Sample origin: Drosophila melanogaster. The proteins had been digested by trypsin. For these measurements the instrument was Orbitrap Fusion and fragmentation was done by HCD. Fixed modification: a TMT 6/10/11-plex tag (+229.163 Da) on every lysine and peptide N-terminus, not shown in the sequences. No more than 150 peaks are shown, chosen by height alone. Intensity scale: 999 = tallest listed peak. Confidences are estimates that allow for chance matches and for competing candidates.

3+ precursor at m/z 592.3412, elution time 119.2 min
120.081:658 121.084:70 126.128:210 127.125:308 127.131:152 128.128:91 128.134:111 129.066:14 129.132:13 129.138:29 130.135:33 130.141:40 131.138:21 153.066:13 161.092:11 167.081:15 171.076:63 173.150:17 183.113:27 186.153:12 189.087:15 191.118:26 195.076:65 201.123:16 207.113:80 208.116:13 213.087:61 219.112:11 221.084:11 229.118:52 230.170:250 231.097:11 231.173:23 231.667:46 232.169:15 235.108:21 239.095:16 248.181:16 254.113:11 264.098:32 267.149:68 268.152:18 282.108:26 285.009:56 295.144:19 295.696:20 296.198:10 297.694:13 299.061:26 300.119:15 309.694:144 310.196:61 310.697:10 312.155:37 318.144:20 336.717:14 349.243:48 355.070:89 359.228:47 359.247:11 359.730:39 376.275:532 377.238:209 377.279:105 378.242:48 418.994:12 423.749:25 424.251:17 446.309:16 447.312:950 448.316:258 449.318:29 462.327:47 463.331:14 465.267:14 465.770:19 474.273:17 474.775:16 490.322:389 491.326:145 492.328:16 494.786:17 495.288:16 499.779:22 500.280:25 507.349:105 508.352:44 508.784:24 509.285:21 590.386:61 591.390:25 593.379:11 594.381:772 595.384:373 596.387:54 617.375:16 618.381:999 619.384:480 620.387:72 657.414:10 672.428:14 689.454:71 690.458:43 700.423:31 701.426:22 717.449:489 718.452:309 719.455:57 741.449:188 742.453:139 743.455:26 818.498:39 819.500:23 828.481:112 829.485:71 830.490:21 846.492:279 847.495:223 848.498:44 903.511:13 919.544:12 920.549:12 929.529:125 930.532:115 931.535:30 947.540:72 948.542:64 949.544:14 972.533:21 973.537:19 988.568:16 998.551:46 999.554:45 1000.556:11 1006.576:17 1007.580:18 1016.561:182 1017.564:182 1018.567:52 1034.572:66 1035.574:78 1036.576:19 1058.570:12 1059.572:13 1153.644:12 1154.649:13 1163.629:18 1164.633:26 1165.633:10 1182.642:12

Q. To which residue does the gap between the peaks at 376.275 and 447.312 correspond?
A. A gap of 71.037 fits alanine (A), residue mass 71.037.

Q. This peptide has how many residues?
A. Length: 11 residues.

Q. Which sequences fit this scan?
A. FIQVETSFFAK
Assignment confidence: 99%
Other contenders: none in contention

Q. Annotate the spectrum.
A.
mz,ion
120.081,Imm-F
121.084,Imm-F isotope
126.128,tag reporter
127.125,tag reporter
127.131,tag reporter
128.128,tag reporter
128.134,tag reporter
129.132,tag reporter
129.138,tag reporter
130.135,tag reporter
130.141,tag reporter
131.138,tag reporter
161.092,internal-TS-CO
171.076,internal-TS-H2O
189.087,internal-TS
191.118,internal-FA-CO
201.123,internal-VE-CO
207.113,internal-SF-CO
208.116,internal-SF-CO isotope
213.087,internal-ET-H2O
219.112,internal-FA
229.118,internal-VE
230.170,cleaved tag
231.097,internal-ET
231.173,cleaved tag isotope
235.108,internal-SF
267.149,internal-FF-CO
268.152,internal-FF-CO isotope
295.144,internal-FF
297.694,y3^2+
349.243,a1
359.247,y1-NH3
376.275,y1
377.238,b1
377.279,y1 isotope
378.242,b1 isotope
447.312,y2
448.316,y2 isotope
449.318,y2 2nd isotope
462.327,a2
463.331,a2 isotope
465.267,y6^2+
490.322,b2
491.326,b2 isotope
492.328,b2 2nd isotope
590.386,a3
591.390,a3 isotope
594.381,y3
595.384,y3 isotope
596.387,y3 2nd isotope
618.381,b3
619.384,b3 isotope
620.387,b3 2nd isotope
689.454,a4
690.458,a4 isotope
700.423,b4-NH3
701.426,b4-NH3 isotope
717.449,b4
718.452,b4 isotope
719.455,b4 2nd isotope
741.449,y4
742.453,y4 isotope
743.455,y4 2nd isotope
818.498,a5
819.500,a5 isotope
828.481,y5
829.485,y5 isotope
830.490,y5 2nd isotope
846.492,b5
847.495,b5 isotope
848.498,b5 2nd isotope
919.544,a6
920.549,a6 isotope
929.529,y6
930.532,y6 isotope
931.535,y6 2nd isotope
947.540,b6
948.542,b6 isotope
949.544,b6 2nd isotope
1006.576,a7
1007.580,a7 isotope
1016.561,b7-H2O
1017.564,b7-H2O isotope
1018.567,b7-H2O 2nd isotope
1034.572,b7
1035.574,b7 isotope
1036.576,b7 2nd isotope
1058.570,y7
1059.572,y7 isotope
1163.629,b8-H2O

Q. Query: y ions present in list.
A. y1, y2, y3, y4, y5, y6 and y7.

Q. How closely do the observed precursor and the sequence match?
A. Error -3.0 ppm vs. calculated m/z 592.3430.

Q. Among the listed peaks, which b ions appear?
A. b1, b2, b3, b4, b5, b6 and b7.